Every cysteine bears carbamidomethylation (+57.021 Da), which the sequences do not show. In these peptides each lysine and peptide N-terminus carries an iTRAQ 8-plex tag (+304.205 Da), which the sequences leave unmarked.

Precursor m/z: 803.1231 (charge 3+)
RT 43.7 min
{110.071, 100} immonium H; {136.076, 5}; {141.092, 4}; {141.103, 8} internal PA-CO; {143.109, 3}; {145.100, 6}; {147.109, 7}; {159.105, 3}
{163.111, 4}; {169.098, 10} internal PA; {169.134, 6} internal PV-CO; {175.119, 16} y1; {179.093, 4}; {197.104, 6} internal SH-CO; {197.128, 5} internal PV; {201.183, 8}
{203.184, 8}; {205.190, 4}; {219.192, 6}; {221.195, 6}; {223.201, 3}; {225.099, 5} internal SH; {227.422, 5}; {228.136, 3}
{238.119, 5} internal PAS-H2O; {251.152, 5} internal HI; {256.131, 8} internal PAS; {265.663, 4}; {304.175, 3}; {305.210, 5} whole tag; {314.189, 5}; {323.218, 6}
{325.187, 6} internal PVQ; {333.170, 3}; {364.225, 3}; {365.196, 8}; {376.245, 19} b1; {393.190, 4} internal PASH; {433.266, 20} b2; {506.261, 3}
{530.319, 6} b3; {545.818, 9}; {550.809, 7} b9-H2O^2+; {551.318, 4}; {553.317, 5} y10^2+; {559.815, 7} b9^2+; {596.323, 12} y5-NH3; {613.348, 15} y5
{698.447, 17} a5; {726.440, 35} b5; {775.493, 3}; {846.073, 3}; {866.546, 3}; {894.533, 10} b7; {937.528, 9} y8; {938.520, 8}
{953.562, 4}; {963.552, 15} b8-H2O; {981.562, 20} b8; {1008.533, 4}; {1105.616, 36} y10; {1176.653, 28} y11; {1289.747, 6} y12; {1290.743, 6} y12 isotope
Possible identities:
1) AGPPVPASHIAPAPVQPPMIR, probability 99%
Monoisotopic mass: 2406.3513 Da; Intensity explained: 75%; Backbone bonds with an ion: 12 of 20; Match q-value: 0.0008; Measured neutral mass: 2406.347 Da; Order not fixed by the main ion series: P4-V5, P6-A7, P12-A13, P14-Q16, P17-I20

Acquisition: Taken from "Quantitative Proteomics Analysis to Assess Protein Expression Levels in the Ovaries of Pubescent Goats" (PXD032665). This one is from Capra hircus. Recorded for this sample: strain: Anhui white goat; material: ovary; itraq mix: prepubertal and pubertal ovaries. The protease used was trypsin. The peptides were measured on Q Exactive HF.